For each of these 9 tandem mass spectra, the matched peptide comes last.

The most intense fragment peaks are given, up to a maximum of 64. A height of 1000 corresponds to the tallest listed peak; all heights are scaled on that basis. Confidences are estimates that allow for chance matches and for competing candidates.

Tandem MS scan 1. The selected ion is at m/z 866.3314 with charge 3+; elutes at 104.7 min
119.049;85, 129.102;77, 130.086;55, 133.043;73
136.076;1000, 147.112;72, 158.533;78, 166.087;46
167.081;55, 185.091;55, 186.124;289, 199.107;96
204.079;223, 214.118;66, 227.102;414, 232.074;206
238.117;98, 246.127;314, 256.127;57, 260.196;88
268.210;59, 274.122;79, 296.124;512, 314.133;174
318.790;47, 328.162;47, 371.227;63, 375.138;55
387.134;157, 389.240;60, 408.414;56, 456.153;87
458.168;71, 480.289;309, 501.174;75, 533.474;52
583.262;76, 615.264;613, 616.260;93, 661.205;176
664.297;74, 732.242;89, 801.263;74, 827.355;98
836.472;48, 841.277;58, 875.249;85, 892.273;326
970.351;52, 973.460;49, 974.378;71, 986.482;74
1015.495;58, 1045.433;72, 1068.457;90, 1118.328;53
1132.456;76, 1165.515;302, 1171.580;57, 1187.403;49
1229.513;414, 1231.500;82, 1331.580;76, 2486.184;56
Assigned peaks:
* 147.11 = y1 +K
* 260.20 = y2 +L
* 389.24 = y3 +E
* 664.30 = y5 +C[Carbamidomethyl]D
* 827.36 = y6 +Y
* 974.38 = y7 +M[Oxidation]
* 1045.43 = y8 +A
* 1132.46 = y9 +S
* 1229.51 = y10 +P
* 615.26 = y10²⁺
* 232.07 = b2 +C[Carbamidomethyl]A
* 458.17 = b4 +PE
* 732.24 = b6 +C[Carbamidomethyl]N
* 892.27 = b7 +C[Carbamidomethyl]
* 129.10 = y1-H2O
* 130.09 = y1-NH3
* 371.23 = y3-H2O
* 1068.46 = y9-CH4SO
* 1165.52 = y10-CH4SO
* 583.26 = y10-CH4SO²⁺
* 875.25 = b7-NH3
* 1187.40 = b10-H2O
* 133.04 = a1
* 204.08 = a2
* 167.08 = internal PS-H2O
* 185.09 = internal PS
* 199.11 = internal PE-CO
* 227.10 = internal PE
* 238.12 = internal PSA-H2O
* 256.13 = internal PSA
* 296.12 = internal PES-H2O
* 314.13 = internal PES
* 387.13 = internal PEC[Carbamidomethyl]
* 501.17 = internal PEC[Carbamidomethyl]N
* 661.21 = internal PEC[Carbamidomethyl]NC[Carbamidomethyl]
* 136.08 = imm(Y)
Top candidate: C[Carbamidomethyl]APEC[Carbamidomethyl]NC[Carbamidomethyl]PESYPSAM[Oxidation]YC[Carbamidomethyl]DELK
Confidence in the match: 99%
Close rivals: none

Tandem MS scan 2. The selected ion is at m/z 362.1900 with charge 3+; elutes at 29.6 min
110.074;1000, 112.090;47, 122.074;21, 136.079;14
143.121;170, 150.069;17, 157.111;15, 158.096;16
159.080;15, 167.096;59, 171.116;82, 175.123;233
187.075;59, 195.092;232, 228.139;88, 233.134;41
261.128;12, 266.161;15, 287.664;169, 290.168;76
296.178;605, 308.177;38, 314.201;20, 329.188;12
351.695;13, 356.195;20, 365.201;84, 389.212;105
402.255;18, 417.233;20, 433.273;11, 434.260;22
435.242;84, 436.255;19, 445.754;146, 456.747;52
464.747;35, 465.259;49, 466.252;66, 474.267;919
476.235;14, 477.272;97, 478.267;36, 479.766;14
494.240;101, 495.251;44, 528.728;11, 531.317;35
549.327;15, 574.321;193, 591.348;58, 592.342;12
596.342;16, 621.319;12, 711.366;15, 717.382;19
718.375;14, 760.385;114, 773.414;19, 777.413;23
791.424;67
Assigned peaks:
* 777.41 = y6
* 445.75 = y7²⁺ +L
* 308.18 = b3 +HGL
* 494.24 = b5 +GE
* 574.32 = y4-NH3
* 287.66 = y4-NH3²⁺
* 760.39 = y6-NH3
* 465.26 = y8-H2O²⁺
* 356.20 = p-H2O³⁺
* 110.07 = imm(H)
* 136.08 = imm(Y)
Top candidate: HGLGEPYRR
Confidence in the match: 90%
Close rivals: none

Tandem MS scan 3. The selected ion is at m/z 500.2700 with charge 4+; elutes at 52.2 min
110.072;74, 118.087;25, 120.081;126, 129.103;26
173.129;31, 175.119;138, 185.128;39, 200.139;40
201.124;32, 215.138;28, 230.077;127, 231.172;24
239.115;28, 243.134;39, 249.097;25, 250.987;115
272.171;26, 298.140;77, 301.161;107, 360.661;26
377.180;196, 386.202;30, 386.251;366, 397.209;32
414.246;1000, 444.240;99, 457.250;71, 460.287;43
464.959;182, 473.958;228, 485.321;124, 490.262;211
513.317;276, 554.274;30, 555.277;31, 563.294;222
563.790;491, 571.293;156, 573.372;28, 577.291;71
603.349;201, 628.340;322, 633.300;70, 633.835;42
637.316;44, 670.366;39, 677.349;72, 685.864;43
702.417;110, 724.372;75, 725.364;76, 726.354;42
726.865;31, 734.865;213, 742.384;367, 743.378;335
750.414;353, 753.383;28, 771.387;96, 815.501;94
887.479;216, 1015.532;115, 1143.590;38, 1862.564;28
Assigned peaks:
* 175.12 = y1 +R
* 377.18 = y3 +SD
* 490.26 = y4 +L
* 603.35 = y5 +L
* 750.41 = y6 +F
* 887.48 = y7 +H
* 444.24 = y7²⁺
* 1015.53 = y8 +Q
* 1143.59 = y9 +Q
* 685.86 = y11²⁺ +NI
* 743.38 = y12²⁺ +D
* 301.16 = b3 +RGS
* 414.25 = b4 +L
* 513.32 = b5 +V
* 628.34 = b6 +D
* 742.38 = b7 +N
* 563.29 = y9-H2O²⁺
* 563.79 = y9-NH3²⁺
* 677.35 = y11-NH3²⁺
* 734.87 = y12-NH3²⁺
* 724.37 = b7-H2O
* 725.36 = b7-NH3
* 386.25 = a4
* 485.32 = a5
* 173.13 = internal SL-CO
* 201.12 = internal SL
* 230.08 = internal DN
* 110.07 = imm(H)
* 120.08 = imm(F)
Top candidate: RGSLVDNIQQHFLLSDR
Confidence in the match: 99%
Close rivals: none

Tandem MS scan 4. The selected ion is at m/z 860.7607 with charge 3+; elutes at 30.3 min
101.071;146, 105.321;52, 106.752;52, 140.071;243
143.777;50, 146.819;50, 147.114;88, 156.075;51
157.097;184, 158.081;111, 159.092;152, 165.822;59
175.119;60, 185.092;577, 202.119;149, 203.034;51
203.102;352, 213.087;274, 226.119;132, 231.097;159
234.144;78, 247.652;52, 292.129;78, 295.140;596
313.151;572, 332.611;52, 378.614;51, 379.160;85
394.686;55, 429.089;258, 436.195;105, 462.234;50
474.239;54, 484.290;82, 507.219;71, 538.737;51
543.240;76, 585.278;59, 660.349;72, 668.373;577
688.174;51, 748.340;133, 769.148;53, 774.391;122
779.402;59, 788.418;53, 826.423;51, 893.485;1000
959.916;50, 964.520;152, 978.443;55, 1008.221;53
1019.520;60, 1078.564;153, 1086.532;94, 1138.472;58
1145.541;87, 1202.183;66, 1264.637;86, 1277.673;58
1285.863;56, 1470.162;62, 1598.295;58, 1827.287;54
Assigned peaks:
* 147.11 = y1 +K
* 234.14 = y2 +S
* 484.29 = y4 +HI
* 668.37 = y6 +PS
* 893.49 = y8 +PQ
* 964.52 = y9 +A
* 1078.56 = y10 +N
* 1264.64 = y11 +W
* 1019.52 = y18²⁺
* 231.10 = b2 +ET
* 543.24 = b5 +PSQ
* 779.40 = y7-NH3
* 213.09 = b2-H2O
* 203.10 = a2
* 295.14 = internal PSQ-H2O
* 313.15 = internal PSQ
* 436.20 = internal PNSH
* 660.35 = internal PQPSHI
* 101.07 = imm(Q)
* 159.09 = imm(W)
Top candidate: ETPSQPNSHPIQWNAPQPSHISK
Confidence in the match: 99%
Close rivals: none

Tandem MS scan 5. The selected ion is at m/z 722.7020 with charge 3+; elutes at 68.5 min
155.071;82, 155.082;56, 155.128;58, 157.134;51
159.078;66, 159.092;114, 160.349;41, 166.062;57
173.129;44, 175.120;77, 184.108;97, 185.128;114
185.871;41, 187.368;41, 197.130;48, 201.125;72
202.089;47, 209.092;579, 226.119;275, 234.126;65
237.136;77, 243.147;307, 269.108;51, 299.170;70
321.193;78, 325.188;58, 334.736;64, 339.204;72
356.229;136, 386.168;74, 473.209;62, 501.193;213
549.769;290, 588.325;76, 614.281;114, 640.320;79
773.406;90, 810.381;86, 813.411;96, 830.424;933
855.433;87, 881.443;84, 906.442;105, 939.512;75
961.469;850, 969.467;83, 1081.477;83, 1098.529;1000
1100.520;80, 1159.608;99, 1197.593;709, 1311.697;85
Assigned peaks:
* 175.12 = y1 +R
* 588.33 = y5
* 773.41 = y7 +GQ
* 830.42 = y8 +G
* 961.47 = y9 +M
* 1098.53 = y10 +H
* 549.77 = y10²⁺
* 1197.59 = y11 +V
* 243.15 = b2 +NK
* 356.23 = b3 +L
* 813.41 = y8-NH3
* 226.12 = b2-NH3
* 339.20 = b3-NH3
* 157.13 = internal AI-CO
* 185.13 = internal AI
* 237.14 = internal VH
* 269.11 = internal HM
* 299.17 = internal NAI
* 386.17 = internal AENA
* 159.09 = imm(W)
Top candidate: NKLDAENAIVHMGGQWLGGR
Confidence in the match: 90%
Close rivals: none

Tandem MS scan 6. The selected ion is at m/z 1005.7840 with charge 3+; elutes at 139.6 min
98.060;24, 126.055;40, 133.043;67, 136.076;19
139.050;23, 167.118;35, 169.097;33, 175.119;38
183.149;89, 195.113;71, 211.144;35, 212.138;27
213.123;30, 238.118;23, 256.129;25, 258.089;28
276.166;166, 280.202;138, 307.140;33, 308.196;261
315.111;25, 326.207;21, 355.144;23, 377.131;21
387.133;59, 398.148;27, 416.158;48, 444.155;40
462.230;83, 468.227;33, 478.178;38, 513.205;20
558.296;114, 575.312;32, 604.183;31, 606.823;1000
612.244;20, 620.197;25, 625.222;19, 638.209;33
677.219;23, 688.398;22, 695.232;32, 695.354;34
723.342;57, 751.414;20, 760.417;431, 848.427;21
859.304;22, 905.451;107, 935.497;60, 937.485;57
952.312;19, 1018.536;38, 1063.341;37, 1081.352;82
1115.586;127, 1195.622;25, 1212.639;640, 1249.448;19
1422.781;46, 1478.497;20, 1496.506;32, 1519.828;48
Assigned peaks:
* 175.12 = y1 +R
* 276.17 = y2 +T
* 462.23 = y4 +GE
* 575.31 = y5 +L
* 688.40 = y6 +L
* 848.43 = y7 +C[Carbamidomethyl]
* 905.45 = y8 +G
* 1018.54 = y9 +L
* 1115.59 = y10 +P
* 558.30 = y10²⁺
* 1212.64 = y11 +P
* 606.82 = y11²⁺
* 1422.78 = y13 +PL
* 1519.83 = y14 +P
* 760.42 = y14²⁺
* 377.13 = b4
* 478.18 = b5 +T
* 638.21 = b6 +C[Carbamidomethyl]
* 695.23 = b7 +G
* 952.31 = b9 +PC[Carbamidomethyl]
* 1081.35 = b10 +E
* 1249.45 = b12 +PA
* 1496.51 = b14 +SC[Carbamidomethyl]
* 1195.62 = y11-NH3
* 751.41 = y14-H2O²⁺
* 620.20 = b6-H2O
* 677.22 = b7-H2O
* 1063.34 = b10-H2O
* 1478.50 = b14-H2O
* 167.12 = internal PP-CO
* 169.10 = internal PA
* 183.15 = internal PL-CO
* 195.11 = internal PP
* 211.14 = internal PL
* 238.12 = internal PAS-H2O
* 256.13 = internal PAS
* 258.09 = internal PC[Carbamidomethyl]
* 308.20 = internal PPL
* 315.11 = internal C[Carbamidomethyl]GP
* 355.14 = internal C[Carbamidomethyl]PP
* 387.13 = internal PC[Carbamidomethyl]E
* 416.16 = internal TC[Carbamidomethyl]GP
* 444.16 = internal GPC[Carbamidomethyl]E
* 468.23 = internal C[Carbamidomethyl]PPL
* 133.04 = imm(C(cam))
Top candidate: SSSDTC[Carbamidomethyl]GPC[Carbamidomethyl]EPASC[Carbamidomethyl]PPLPPLGC[Carbamidomethyl]LLGETR
Confidence in the match: 99%
Close rivals: none

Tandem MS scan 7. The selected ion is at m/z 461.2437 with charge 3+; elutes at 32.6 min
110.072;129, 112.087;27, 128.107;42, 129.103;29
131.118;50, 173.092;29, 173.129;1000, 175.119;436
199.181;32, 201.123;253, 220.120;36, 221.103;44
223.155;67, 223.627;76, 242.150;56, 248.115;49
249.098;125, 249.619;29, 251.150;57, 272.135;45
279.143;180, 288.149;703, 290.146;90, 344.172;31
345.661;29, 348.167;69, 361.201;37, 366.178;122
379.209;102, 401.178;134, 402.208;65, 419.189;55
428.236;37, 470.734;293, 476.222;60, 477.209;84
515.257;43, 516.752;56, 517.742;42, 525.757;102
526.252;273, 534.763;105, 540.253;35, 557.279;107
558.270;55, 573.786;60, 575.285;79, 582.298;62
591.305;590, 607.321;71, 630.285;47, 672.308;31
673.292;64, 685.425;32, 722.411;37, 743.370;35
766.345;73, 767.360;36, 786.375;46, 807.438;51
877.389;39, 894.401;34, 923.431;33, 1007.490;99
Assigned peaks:
* 175.12 = y1 +R
* 290.15 = y2 +D
* 223.63 = y3²⁺ +R
* 575.29 = y4 +E
* 288.15 = y4²⁺
* 345.66 = y5²⁺ +D
* 402.21 = y6²⁺ +I
* 470.73 = y7²⁺ +H
* 534.76 = y8²⁺ +Q
* 591.31 = y9²⁺ +L
* 201.12 = b2 +SL
* 807.44 = b7
* 272.14 = y2-H2O
* 428.24 = y3-H2O
* 557.28 = y4-H2O
* 279.14 = y4-H2O²⁺
* 672.31 = y5-H2O
* 673.29 = y5-NH3
* 786.38 = y6-NH3
* 923.43 = y7-NH3
* 525.76 = y8-H2O²⁺
* 526.25 = y8-NH3²⁺
* 582.30 = y9-H2O²⁺
* 173.13 = a2
* 223.16 = internal HI-CO
* 242.15 = internal LQ
* 251.15 = internal HI
* 366.18 = internal HID
* 379.21 = internal LQH
* 401.18 = internal DER
* 110.07 = imm(H)
* 112.09 = imm(R-NH3)
Top candidate: SLLQHIDERDR
Confidence in the match: 99%
Close rivals: none

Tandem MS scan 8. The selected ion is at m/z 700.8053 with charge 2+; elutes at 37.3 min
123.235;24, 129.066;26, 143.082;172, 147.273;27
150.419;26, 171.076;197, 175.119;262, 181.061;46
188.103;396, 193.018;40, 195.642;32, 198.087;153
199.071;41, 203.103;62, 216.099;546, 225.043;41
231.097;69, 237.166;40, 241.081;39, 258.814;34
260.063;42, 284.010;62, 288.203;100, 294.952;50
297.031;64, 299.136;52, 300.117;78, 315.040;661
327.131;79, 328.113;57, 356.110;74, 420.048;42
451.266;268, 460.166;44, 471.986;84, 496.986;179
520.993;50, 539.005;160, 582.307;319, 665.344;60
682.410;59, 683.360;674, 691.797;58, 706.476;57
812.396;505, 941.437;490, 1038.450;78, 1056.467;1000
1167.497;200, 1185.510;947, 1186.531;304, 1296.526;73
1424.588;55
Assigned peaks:
* 175.12 = y1 +R
* 288.20 = y2 +L
* 451.27 = y3 +Y
* 582.31 = y4 +M
* 683.36 = y5 +T
* 812.40 = y6 +E
* 941.44 = y7 +E
* 1056.47 = y8 +D
* 1185.51 = y9 +E
* 216.10 = b2 +NT
* 460.17 = b4 +ED
* 665.34 = y5-H2O
* 1038.45 = y8-H2O
* 1167.50 = y9-H2O
* 198.09 = b2-H2O
* 199.07 = b2-NH3
* 327.13 = b3-H2O
* 328.11 = b3-NH3
* 188.10 = a2
* 691.80 = p-H2O²⁺
* 203.10 = internal TE-CO
* 231.10 = internal TE
Top candidate: NTEDEETMYLR
Confidence in the match: 99%
Close rivals: none

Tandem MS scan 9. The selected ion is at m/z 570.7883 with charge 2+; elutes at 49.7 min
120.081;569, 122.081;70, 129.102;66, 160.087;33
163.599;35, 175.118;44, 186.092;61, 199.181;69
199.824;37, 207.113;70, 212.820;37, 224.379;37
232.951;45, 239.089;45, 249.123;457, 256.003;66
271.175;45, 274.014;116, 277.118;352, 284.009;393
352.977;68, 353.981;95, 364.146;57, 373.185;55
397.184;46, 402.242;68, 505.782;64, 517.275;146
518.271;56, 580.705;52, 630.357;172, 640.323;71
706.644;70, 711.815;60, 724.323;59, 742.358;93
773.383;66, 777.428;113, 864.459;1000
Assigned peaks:
* 175.12 = y1 +R
* 402.24 = y3 +NL
* 517.28 = y4 +N[Deamidated]
* 630.36 = y5 +I
* 777.43 = y6 +F
* 864.46 = y7 +S
* 277.12 = b2 +FE
* 364.15 = b3 +S
* 271.18 = y2-NH3
* 249.12 = a2
* 120.08 = imm(F)
Top candidate: FESFIN[Deamidated]NLR
Confidence in the match: 95%
Close rivals: none

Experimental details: The sample originates from Homo sapiens. For these spectra the fragmentation method was HCD.